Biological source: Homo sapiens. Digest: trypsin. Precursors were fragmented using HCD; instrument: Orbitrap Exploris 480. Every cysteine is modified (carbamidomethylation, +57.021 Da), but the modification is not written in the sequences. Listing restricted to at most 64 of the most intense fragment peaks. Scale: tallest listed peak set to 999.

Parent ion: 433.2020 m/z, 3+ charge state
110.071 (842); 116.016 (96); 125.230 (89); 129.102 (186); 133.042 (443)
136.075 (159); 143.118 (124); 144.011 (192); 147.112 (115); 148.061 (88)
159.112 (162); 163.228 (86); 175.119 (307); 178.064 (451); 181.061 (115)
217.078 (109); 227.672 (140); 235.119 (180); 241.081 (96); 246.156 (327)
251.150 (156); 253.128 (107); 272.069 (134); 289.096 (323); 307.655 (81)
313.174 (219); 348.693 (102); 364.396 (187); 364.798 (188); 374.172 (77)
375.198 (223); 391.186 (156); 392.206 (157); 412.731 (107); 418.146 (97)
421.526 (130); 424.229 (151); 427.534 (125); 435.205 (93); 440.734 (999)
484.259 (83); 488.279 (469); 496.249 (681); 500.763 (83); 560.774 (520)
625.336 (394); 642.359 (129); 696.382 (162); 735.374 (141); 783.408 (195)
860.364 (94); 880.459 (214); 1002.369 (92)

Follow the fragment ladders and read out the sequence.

From precursor m/z 433.2020 and charge 3+, the neutral mass comes to 1296.584 Da.

Starting from water plus a proton (19.018), the y series reads from the C-terminus:
y1 175.119: +156.101 = R
y2 246.156: +71.037 = A
y3 375.198: +129.042 = E
y4 488.279: +113.081 = L/I
y5 625.336: +137.057 = H
y6 696.382: +71.046 = A
y7 783.408: +87.026 = S
y8 880.459: +97.051 = P
Gap between the last y ion and the whole peptide (MH+): 417.13 = a gap, left open

From these steps alone: <417.13>PSAHLEAR. L = Leu or Ile.

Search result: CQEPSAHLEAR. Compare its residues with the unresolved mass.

417.13: C[+57.0215]QE, 417.132 by calculation
Peptide mass: 1296.588 Da (calculated).

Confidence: 0.99
What each peak is:
y1	175.119
y2	246.156
y3	375.198
y4	488.279
y5	625.336
y5^2+	313.174
y6	696.382
y6^2+	348.693
y7	783.408
y7^2+	392.206
y8	880.459
y8^2+	440.734
b2	289.096
y9-H2O^2+	496.249
y10-NH3^2+	560.774
b2-NH3	272.069
a1	133.042
int(HL)	251.150
imm H	110.071